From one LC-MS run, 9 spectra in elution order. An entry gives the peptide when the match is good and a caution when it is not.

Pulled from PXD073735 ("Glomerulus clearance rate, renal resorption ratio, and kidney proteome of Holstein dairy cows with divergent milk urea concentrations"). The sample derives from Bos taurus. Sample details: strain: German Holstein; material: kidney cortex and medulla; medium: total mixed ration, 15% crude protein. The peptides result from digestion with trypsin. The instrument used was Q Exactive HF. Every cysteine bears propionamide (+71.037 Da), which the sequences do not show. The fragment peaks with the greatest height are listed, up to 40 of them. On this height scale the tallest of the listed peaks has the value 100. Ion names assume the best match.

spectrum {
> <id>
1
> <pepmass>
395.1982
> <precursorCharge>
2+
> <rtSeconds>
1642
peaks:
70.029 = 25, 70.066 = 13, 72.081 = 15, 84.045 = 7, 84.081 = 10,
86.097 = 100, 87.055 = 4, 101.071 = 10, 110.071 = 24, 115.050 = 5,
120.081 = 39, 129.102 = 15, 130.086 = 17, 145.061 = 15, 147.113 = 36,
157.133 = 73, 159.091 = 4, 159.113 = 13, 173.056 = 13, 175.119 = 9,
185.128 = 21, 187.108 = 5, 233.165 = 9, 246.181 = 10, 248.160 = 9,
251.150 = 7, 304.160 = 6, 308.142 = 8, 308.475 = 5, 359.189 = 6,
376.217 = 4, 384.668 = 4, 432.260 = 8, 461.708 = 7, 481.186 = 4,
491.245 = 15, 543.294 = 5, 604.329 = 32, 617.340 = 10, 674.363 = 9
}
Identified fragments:
ion	m/z
y1	175.119
y2	304.160
y3	432.260
y6	674.363
b6^2	308.142
y5-17	543.294
imm(E-18)	84.045
imm(K-17)	84.081
imm(N)	87.055
Ranked matches:
1. DNAGKER, toss-up

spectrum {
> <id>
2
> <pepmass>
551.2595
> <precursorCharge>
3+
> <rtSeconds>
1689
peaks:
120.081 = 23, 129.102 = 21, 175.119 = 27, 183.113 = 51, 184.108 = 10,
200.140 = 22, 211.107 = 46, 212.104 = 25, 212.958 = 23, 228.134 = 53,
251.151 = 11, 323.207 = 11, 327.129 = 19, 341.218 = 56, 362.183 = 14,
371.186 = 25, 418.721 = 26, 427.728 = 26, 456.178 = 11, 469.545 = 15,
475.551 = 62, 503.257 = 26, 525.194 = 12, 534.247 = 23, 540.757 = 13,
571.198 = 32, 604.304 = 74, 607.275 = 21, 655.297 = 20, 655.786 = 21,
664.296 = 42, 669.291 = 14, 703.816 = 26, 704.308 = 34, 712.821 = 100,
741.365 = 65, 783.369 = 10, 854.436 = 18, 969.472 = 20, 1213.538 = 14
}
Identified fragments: -
Ranked matches: no reliable match

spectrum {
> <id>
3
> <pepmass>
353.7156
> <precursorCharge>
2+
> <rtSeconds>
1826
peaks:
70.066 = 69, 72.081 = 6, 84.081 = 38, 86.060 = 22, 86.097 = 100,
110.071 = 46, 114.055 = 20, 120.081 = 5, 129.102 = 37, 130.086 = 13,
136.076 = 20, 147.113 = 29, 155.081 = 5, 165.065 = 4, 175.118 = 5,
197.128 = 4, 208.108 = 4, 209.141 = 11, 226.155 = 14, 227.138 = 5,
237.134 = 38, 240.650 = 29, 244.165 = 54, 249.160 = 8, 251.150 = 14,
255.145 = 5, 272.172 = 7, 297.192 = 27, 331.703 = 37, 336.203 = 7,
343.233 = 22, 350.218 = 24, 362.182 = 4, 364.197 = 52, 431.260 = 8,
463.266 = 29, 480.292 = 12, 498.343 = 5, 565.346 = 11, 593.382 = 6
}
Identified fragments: -
Ranked matches: unassigned

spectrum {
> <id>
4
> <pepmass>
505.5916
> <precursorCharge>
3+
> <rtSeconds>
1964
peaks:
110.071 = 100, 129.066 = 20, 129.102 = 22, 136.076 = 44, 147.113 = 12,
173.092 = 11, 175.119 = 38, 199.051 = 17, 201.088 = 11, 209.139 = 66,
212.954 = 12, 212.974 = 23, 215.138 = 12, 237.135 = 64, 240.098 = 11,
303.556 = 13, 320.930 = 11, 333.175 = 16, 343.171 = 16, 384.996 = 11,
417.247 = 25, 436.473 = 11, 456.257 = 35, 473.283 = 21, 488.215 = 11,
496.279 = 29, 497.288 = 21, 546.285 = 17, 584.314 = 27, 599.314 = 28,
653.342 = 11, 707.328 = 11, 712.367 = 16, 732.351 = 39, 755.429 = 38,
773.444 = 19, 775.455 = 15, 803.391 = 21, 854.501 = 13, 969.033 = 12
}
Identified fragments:
ion	m/z
y1	175.119
y3	417.247
y4	546.285
y6	732.351
y7	803.391
b3	343.171
b4	456.257
b5	584.314
b6	712.367
Ranked matches:
1. RADLQQAGEELER, near certain
Formula: C61H103N21O24 | Precursor error: +3.0 ppm

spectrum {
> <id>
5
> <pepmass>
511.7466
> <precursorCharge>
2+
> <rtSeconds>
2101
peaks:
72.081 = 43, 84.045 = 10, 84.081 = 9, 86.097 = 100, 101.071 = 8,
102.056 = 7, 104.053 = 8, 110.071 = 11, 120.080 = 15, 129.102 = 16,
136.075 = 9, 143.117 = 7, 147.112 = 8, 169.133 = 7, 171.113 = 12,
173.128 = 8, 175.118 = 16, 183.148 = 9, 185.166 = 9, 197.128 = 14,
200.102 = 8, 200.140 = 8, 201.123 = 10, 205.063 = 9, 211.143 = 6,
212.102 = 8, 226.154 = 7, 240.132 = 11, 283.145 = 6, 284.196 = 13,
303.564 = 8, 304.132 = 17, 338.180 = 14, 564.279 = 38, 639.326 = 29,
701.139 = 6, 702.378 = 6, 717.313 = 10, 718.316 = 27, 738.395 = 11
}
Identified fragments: -
Ranked matches: no confident match

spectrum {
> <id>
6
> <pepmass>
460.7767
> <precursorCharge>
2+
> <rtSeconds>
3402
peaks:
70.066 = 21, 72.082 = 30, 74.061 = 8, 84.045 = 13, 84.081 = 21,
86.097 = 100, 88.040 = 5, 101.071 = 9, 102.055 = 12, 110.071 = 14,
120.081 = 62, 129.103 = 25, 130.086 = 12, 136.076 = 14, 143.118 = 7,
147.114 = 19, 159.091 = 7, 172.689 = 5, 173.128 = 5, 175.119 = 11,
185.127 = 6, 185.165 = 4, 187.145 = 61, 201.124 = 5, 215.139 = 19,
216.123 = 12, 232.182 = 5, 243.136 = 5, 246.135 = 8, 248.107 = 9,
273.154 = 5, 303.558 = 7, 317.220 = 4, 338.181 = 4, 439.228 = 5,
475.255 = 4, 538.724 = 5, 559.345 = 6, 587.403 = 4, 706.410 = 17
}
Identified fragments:
ion	m/z
y1	147.114
y3	317.220
y5	559.345
y6	706.410
b2	215.139
y1-18	129.103
y1-17	130.086
a1	74.061
a2	187.145
int. LE	243.136
imm(V)	72.082
imm(E-18)	84.045
imm(K-17)	84.081
imm(L/I)	86.097
imm(E)	102.055
imm(F)	120.081
Ranked matches:
1. TLFLEAVK, likely

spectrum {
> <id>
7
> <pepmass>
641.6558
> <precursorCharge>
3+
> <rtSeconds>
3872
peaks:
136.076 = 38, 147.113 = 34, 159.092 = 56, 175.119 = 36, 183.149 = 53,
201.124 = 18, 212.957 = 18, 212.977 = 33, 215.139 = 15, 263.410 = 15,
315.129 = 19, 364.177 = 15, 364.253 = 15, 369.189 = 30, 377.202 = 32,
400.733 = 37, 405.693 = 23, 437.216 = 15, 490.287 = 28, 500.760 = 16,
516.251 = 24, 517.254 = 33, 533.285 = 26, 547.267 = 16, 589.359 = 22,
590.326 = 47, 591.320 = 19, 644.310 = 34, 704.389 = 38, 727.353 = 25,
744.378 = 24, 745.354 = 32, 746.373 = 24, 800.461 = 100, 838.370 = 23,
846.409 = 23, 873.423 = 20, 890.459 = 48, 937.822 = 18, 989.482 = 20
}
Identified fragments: -
Ranked matches: unknown

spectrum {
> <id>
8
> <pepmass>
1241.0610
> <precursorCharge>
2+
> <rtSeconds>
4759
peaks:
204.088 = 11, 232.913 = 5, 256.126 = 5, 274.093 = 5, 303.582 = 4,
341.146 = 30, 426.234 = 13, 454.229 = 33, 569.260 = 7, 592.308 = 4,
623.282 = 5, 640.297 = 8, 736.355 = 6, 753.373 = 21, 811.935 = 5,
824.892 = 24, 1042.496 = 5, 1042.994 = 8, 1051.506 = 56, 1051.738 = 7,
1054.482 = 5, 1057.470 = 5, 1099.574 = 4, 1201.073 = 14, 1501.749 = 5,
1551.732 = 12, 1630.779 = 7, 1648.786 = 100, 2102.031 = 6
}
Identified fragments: -
Ranked matches: unassigned

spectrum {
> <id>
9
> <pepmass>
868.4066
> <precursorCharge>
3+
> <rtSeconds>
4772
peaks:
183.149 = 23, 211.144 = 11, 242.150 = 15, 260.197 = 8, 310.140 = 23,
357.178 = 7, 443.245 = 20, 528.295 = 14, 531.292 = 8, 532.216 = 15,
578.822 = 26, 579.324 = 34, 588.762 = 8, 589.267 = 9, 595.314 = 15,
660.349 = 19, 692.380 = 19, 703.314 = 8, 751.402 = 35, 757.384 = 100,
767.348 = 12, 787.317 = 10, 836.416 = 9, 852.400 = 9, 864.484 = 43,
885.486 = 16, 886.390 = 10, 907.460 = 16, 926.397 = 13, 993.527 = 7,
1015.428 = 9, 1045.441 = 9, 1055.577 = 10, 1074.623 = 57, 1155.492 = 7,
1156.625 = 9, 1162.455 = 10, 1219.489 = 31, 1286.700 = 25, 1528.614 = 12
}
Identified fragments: -
Ranked matches: no reliable match